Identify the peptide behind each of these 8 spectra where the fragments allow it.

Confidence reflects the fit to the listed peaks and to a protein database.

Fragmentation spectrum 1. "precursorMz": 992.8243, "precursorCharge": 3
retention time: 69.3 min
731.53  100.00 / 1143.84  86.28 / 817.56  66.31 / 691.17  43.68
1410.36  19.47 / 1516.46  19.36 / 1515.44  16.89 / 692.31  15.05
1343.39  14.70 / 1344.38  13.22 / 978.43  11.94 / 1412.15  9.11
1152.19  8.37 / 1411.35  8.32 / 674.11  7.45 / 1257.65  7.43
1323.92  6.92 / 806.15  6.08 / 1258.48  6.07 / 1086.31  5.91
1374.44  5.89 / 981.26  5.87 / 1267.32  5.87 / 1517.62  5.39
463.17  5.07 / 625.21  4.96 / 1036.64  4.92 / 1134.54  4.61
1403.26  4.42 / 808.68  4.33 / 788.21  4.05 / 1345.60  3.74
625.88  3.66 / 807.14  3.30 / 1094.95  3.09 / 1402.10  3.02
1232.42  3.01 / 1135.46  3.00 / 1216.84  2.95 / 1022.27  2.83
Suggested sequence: (tmt)-TLTENYAARPDGDYTSSVN(deam)GGNSK(tmt)
Confidence: 85%
Alternatives: (tmt)-TLTENYAARPDGDYTSSVNGGN(deam)SK(tmt) - 10%
The peaks do not settle the modification site.
Calculated mass: 2975.4514 Da; Precursor error: -0.1 ppm; Order taken from the database: Y6-A7, A8-R9, P10-D11, G12-D13, Y14-V18, G20-N22, S23-K24
Annotated peaks (top candidate): y2 = 463.17, y5 = 691.17, y6 = 806.15, y11 = 1343.39, y13 = 1515.44, y17(2+) = 978.43, y19(2+) = 1094.95, y20(2+) = 1152.19, y21(2+) = 1216.84, y22(2+) = 1267.32, y23(2+) = 1323.92, b7 = 1022.27, b9(2+) = 625.21, b11(2+) = 731.53, b13(2+) = 817.56, b19(2+) = 1143.84, b9-NH3 = 1232.42, y5 isotope = 692.31, y6 isotope = 807.14, y11 isotope = 1344.38, y13 isotope = 1516.46

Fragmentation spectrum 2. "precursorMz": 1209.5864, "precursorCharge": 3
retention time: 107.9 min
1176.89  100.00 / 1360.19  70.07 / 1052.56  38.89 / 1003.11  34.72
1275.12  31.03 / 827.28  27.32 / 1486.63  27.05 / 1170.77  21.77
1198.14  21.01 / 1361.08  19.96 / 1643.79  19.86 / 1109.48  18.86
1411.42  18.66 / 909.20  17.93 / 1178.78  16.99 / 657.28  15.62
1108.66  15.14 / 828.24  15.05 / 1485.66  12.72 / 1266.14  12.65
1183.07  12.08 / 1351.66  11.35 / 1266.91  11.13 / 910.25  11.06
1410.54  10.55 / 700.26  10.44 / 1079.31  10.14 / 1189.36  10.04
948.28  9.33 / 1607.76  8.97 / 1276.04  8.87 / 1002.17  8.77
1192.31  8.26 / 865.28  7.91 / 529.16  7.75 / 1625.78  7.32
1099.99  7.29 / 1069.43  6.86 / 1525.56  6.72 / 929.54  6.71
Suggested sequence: (tmt)-LADQC(triox)TGLQGFLVFHSFGGGTGSGFTSLLM(ox)ER
Confidence: 35%
Alternatives: none
Annotated peaks: y7 = 865.28, y9 = 1069.43, y19(2+) = 1002.17, y21(2+) = 1108.66, y24(2+) = 1275.12, b3 = 529.16, b4 = 657.28, b6 = 909.20, b8 = 1079.31, b11 = 1411.42, b7-H2O = 948.28, b9-H2O = 1189.36, y14-H2O or y27(2+) = 1410.54, y15 or y28(2+) = 1485.66, b6 isotope = 910.25

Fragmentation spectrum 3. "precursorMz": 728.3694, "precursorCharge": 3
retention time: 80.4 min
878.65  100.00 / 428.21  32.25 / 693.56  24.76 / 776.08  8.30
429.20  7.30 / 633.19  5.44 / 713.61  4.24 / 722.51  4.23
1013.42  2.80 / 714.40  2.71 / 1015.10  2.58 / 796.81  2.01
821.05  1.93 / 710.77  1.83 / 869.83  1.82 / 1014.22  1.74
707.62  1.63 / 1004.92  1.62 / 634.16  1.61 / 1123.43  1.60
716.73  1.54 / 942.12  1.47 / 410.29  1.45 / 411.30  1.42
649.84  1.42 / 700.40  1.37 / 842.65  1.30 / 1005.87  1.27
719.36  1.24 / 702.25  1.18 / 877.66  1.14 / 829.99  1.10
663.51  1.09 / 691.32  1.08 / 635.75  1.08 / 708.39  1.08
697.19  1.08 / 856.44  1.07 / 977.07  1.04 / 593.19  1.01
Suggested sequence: (tmt)-AC(cam)GDSTLTQITAGLDPVGR, carrying a sodium ion in place of a proton (+21.982 Da) at an undetermined site
Confidence: 40%
Alternatives: none
Annotated peaks: y4 = 428.21, y15(2+) = 776.08, b4 = 633.19, b15(2+) = 878.65, precursor-H2O(3+) = 722.51, y4 isotope = 429.20, b4 isotope = 634.16

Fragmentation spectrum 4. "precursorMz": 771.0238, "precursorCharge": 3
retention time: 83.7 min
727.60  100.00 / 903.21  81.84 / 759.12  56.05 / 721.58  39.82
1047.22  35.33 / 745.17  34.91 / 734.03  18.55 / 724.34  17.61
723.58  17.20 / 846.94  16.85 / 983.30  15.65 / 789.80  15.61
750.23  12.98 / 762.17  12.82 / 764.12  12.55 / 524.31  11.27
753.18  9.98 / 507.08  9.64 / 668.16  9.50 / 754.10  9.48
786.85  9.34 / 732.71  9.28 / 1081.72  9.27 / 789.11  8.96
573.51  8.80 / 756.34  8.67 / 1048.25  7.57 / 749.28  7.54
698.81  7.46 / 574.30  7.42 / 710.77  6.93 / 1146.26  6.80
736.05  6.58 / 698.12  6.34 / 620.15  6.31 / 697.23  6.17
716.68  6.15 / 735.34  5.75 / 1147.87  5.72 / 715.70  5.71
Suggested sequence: (tmt)-GEM(ox)SNPGEVC(cam)SALNLC(cam)QSL
Confidence: 80%
Alternatives: (tmt)-GEMSNP(ox)GEVC(cam)SALNLC(cam)QSL - 5%
The peaks do not settle the modification site.
Annotated peaks (top candidate): y4 = 507.08, y5 = 620.15, y6 = 734.03, b5 = 764.12, b8 = 1047.22, b9 = 1146.26, b9(2+) = 573.51, b11(2+) = 697.23, b12(2+) = 732.71, b13(2+) = 789.80, b15(2+) = 903.21, b16(2+) = 983.30, y13-H2O(2+) = 716.68, b12-H2O(2+) = 723.58, b8 isotope = 1048.25

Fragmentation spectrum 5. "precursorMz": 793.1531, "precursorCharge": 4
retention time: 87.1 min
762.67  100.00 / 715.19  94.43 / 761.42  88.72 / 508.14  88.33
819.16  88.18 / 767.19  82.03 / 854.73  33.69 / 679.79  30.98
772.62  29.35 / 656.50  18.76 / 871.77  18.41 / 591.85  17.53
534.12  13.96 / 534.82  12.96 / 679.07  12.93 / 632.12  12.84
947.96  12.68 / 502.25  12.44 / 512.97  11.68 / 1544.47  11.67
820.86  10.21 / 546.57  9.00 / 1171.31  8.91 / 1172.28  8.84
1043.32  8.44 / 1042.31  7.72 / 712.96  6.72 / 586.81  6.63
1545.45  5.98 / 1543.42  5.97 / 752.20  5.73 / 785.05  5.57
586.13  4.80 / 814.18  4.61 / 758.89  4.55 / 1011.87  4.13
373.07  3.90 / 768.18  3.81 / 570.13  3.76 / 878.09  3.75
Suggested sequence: (tmt)-VWGNVGTVEWADPIEDPDPEVM(cam)AK(tmt)
Confidence: 35%
Alternatives: none
Annotated peaks: y8(2+) = 586.81, y12(2+) = 814.18, y13(2+) = 871.77, b11(2+) = 715.19, b12(2+) = 772.62, b13(2+) = 820.86

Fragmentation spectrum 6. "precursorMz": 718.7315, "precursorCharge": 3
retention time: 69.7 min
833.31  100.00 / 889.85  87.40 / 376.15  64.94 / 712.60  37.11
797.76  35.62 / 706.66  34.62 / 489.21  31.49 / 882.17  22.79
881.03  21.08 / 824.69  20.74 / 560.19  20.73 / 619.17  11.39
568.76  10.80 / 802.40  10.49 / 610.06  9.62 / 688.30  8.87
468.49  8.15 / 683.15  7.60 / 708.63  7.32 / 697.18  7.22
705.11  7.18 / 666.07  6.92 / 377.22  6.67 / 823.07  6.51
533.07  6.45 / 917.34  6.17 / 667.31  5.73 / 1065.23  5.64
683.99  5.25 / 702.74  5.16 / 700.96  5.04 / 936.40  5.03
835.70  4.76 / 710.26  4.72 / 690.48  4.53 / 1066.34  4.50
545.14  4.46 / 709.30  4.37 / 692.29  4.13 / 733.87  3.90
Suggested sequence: (tmt)-GPD(-h2o)GLTALEATDNQAIK(tmt)
Confidence: 45%
Alternatives: (tmt)-GPDGLT(-h2o)ALEATDNQAIK(tmt) - 40%
The peaks do not settle the modification site.
Annotated peaks (top candidate): y1 = 376.15, y2 = 489.21, y3 = 560.19, y4 = 688.30, y5 = 802.40, y6 = 917.34, y8(2+) = 545.14, b8 = 936.40, b8(2+) = 468.49, b9(2+) = 533.07, b10(2+) = 568.76, b11(2+) = 619.17, b13(2+) = 733.87, b14(2+) = 797.76, b15(2+) = 833.31, b16(2+) = 889.85, b16-H2O(2+) = 881.03, y9(2+) or b11-H2O(2+) = 610.06, b15-H2O(2+) or b15-NH3(2+) = 824.69, precursor-H2O(3+) = 712.60, y1 isotope = 377.22

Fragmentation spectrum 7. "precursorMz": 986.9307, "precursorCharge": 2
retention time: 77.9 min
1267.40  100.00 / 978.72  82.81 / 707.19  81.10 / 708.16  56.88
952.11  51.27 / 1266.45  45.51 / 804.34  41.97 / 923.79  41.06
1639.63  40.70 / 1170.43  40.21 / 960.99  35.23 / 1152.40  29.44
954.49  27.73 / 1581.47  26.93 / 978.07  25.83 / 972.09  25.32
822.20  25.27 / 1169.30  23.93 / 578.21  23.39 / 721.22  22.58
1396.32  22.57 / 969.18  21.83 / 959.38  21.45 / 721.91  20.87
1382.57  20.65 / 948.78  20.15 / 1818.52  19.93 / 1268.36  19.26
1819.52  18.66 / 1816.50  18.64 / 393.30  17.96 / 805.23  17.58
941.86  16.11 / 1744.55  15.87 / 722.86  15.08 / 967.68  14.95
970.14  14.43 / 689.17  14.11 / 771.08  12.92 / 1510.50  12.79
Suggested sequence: (tmt)-YAQD(-h2o)DFSLDENEC(cam)R
Confidence: 55%
Alternatives: (tmt)-YAQDDFSLDE(-h2o)NEC(cam)R - 10%; (tmt)-YAQDD(-h2o)FSLDENEC(cam)R - 10%
The peaks do not settle the modification site.
Annotated peaks (top candidate): y4 = 578.21, y5 = 707.19, y6 = 822.20, y9 = 1169.30, b1 = 393.30, b5 = 804.34, b9 = 1266.45, y9-NH3 = 1152.40, y10-NH3 = 1267.40, b4 or y5-H2O = 689.17, precursor-H2O(2+) = 978.07, precursor-NH3(2+) = 978.72, y10-NH3 isotope = 1268.36

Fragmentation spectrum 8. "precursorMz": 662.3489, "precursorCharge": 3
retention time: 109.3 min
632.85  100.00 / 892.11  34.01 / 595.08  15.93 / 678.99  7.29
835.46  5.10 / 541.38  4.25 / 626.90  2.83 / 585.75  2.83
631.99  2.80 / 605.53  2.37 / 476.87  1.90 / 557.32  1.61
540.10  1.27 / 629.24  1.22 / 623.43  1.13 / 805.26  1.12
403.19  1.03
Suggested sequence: (tmt)-AGTFQAFEQFGQQLLA
Confidence: 60%
Alternatives: none
Annotated peaks: b8(2+) = 541.38, b9(2+) = 605.53, b10(2+) = 678.99, b13(2+) = 835.46, b14(2+) = 892.11, b14(3+) = 595.08

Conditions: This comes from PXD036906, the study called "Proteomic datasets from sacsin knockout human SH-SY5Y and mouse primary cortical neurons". The sample under study is from Mus musculus. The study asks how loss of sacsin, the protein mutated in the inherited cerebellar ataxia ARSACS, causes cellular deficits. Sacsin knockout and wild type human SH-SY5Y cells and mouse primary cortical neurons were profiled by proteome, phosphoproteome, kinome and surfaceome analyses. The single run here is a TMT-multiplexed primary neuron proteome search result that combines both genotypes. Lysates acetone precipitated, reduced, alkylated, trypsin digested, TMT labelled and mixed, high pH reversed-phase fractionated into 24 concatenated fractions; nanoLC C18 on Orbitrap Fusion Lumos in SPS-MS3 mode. For digestion, trypsin was used. Fragmentation by CID. MS2 resolution: low (0.5 m/z tolerance).